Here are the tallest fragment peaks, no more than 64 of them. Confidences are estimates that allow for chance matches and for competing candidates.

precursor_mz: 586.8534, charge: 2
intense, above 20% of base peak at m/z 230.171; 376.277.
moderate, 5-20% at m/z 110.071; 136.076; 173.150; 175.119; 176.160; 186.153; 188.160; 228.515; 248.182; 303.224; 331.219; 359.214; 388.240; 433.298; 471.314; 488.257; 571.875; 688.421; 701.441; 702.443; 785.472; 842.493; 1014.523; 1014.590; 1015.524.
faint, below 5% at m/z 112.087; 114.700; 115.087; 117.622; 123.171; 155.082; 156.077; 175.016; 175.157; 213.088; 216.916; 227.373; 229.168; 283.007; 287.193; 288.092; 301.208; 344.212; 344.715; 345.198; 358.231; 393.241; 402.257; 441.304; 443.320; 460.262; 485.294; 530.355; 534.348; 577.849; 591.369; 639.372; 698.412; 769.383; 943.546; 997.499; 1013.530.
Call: [TMT6plex]-TGPPGTGK[TMT6plex]
Confidence: confident
Modified residues: a TMT 6/10/11-plex tag on the N-terminus and a TMT 6/10/11-plex tag on K8; Molecular formula: C46[13C]8H91N11[15N]2O15; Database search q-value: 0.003; Cleavage: one end was not made by the enzyme
Interpreted peaks: {"whole tag": 230.171, "y1": 376.277, "y5": 688.421, "b1": 331.219, "y7": 842.493, "y6": 785.472, "b2": 388.240, "a1": 303.224, "y2": 433.298, "y5^2": 344.715, "y4": 591.369, "prec-H2O^2": 577.849, "b3": 485.294, "y3": 534.348, "y6^2": 393.241, "b5": 639.372}

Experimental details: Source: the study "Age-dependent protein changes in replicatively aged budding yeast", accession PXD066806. The sample under study is from Saccharomyces cerevisiae. The sample: strain: BY4743 (diploid); material: isolated nuclei. Digestion was done with trypsin. Source instrument: Q Exactive.